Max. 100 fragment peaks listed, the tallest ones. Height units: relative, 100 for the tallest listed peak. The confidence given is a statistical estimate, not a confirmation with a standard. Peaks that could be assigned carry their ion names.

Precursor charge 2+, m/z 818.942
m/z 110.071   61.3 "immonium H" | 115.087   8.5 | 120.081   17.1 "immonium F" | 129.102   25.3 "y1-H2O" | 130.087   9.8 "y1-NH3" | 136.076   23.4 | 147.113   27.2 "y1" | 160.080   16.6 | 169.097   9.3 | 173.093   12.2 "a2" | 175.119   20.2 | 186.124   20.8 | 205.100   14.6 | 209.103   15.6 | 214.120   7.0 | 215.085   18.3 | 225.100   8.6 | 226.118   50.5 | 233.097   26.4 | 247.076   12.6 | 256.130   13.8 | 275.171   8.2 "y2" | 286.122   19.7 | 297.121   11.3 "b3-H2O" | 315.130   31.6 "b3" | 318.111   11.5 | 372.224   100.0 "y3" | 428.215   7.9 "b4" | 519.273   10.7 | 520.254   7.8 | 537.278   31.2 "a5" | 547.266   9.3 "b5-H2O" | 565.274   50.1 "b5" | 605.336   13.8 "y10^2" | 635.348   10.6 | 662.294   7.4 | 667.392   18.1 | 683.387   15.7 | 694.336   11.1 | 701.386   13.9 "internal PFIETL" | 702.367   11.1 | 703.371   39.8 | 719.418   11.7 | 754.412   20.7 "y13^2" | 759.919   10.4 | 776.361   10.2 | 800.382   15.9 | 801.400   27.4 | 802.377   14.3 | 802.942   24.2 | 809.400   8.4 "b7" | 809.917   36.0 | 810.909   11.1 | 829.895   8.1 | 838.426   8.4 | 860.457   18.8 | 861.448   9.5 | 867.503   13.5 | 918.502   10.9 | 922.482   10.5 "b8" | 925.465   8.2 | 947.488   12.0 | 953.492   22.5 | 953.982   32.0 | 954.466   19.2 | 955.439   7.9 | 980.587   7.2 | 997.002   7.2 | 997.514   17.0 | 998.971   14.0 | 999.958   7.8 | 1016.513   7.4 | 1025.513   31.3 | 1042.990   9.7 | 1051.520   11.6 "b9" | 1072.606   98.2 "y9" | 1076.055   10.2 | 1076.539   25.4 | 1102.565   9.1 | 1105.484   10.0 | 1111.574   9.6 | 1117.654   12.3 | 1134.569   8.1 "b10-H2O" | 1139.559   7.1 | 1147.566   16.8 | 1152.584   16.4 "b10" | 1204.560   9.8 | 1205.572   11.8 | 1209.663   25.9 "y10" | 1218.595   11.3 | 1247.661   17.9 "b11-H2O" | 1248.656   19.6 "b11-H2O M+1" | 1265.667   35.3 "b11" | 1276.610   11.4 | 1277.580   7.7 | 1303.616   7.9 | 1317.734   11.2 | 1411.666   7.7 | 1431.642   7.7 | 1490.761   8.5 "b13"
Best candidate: EANIHPFIETLPQK (prob. 0.99)
Molecular formula: C75H117N19O22
Intensity explained: 40%
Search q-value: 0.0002
Order taken from the database: A2-N3, P6-F7

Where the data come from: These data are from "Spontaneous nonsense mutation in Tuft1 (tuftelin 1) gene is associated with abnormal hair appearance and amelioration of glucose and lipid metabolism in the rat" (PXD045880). Source organism: Rattus norvegicus. Protease: trypsin. Which instrument and fragmentation? Orbitrap Exploris 480 and HCD.